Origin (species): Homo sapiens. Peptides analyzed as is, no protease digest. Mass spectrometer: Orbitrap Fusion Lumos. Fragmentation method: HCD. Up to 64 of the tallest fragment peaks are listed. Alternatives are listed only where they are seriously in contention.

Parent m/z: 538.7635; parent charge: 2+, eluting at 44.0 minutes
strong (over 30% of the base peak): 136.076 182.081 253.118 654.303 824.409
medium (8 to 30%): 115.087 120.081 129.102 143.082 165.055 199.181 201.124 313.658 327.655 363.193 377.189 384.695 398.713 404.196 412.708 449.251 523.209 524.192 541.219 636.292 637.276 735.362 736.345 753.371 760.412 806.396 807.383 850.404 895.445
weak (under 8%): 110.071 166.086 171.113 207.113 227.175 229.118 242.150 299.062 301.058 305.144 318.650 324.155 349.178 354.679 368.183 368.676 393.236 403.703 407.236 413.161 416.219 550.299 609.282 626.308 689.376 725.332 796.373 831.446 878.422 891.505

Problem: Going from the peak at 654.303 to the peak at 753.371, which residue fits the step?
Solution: A residue mass of 99.068, that of valine (V), matches the observed gap of 99.068.

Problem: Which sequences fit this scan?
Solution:
1. QM(+15.99)HQLVAAY (0.99)

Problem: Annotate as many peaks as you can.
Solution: 110.071 [H immonium], 115.087 [internal-AA-CO], 136.076 [Y immonium], 143.082 [internal-AA], 171.113 [internal-VA], 182.081 [y1], 242.150 [internal-QL], 253.118 [y2], 318.650 [b5-H2O^2], 324.155 [y3], 327.655 [b5^2], 368.183 [b6-H2O^2], 368.676 [b6-NH3^2], 377.189 [b6^2], 403.703 [b7-H2O^2], 404.196 [b7-NH3^2], 412.708 [b7^2], 413.161 [b3], 523.209 [b4-H2O], 524.192 [b4-NH3], 541.219 [b4], 626.308 [a5], 636.292 [b5-H2O], 637.276 [b5-NH3], 654.303 [b5], 689.376 [b6-CH4SO], 735.362 [b6-H2O], 736.345 [b6-NH3], 753.371 [b6], 760.412 [b7-CH4SO], 806.396 [b7-H2O], 807.383 [b7-NH3], 824.409 [b7], 831.446 [b8-CH4SO], 878.422 [b8-NH3], 895.445 [b8]

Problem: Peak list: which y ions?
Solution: y1, y2 and y3.

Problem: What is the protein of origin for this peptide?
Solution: Annexin A6 (ANXA6, P08133), residues 126 to 134.